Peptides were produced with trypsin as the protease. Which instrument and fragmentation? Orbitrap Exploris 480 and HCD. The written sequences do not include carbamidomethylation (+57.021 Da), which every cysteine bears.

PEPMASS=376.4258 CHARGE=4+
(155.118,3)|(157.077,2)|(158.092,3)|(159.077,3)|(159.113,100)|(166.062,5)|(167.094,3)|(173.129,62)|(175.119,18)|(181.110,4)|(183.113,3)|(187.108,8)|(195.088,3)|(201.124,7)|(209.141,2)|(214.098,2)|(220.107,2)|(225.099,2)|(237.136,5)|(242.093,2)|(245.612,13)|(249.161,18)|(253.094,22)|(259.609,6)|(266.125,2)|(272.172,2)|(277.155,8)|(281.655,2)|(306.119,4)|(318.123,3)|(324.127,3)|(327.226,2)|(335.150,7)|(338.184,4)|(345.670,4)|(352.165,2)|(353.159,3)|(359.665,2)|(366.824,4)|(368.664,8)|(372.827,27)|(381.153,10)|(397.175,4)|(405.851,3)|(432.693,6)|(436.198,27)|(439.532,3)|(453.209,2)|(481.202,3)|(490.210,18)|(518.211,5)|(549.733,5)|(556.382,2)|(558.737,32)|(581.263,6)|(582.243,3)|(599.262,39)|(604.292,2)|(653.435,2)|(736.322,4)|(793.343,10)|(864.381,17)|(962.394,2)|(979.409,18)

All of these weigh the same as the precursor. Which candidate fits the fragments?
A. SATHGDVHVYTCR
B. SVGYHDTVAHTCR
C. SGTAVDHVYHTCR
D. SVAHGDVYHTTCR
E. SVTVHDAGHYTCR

Choice E (SVTVHDAGHYTCR). Matched b and y ion counts: 5 for A, 5 for B, 5 for C, 5 for D and 17 for E.

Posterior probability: 0.99
Marked peaks: 175.119 y(1), 335.150 y(2), 436.198 y(3), 599.262 y(4), 736.322 y(5), 368.664 y(5)^2, 793.343 y(6), 397.175 y(6)^2, 864.381 y(7), 432.693 y(7)^2, 979.409 y(8), 490.210 y(8)^2, 558.737 y(9)^2, 372.827 y(9)^3, 405.851 y(10)^3, 439.532 y(11)^3, 187.108 b(2), 158.092 y(1)-17, 318.123 y(2)-17, 481.202 y(8)-18^2, 549.733 y(9)-18^2, 159.113 a(2), 167.094 internal-GH-28, 173.129 internal-VT-28, 183.113 internal-VT-18, 195.088 internal-GH, 201.124 internal-VT, 209.141 internal-VH-28, 225.099 internal-HD-28, 237.136 internal-VH, 253.094 internal-HD, 266.125 internal-AGH, 338.184 internal-TVH, 352.165 internal-VHD, 381.153 internal-HDAG, 453.209 internal-TVHD